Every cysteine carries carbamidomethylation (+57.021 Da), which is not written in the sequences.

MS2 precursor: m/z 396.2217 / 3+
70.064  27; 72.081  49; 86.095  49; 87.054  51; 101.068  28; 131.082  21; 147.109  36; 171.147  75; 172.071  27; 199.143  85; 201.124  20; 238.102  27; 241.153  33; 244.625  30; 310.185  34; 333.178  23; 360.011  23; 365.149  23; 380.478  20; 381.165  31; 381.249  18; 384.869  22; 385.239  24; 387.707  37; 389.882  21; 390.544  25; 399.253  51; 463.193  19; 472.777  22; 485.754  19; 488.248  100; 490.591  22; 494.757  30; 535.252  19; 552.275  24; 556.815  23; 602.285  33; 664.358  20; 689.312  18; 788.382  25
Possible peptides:
- VVLSVSNPDTR	0.98
Molecular formula: C50H87N15O18 | Theoretical neutral mass: 1185.6354 Da | Matched intensity: 53% | Cleavages seen: 5 of 10 | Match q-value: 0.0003
Fragment matches: 70.06 imm. P; 72.08 imm. V; 86.10 imm. L/I; 87.05 imm. N; 171.15 a2; 199.14 b2; 244.63 y4^2; 381.25 b4-18; 390.54 parent-17^3; 399.25 b4; 485.75 y9-18^2; 488.25 y4; 494.76 y9^2; 602.29 y5; 689.31 y6; 788.38 y7

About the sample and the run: The sample was obtained from Morus alba. Recorded for this sample: material: suspension culture cells; extract: total protein, phenol extraction, tryptic digest; treatment: control (unelicited); time: 72 h. Protein digestion was performed with trypsin. The instrument was 6550 iFunnel Q-TOF LC/MS, and the fragmentation method was CID.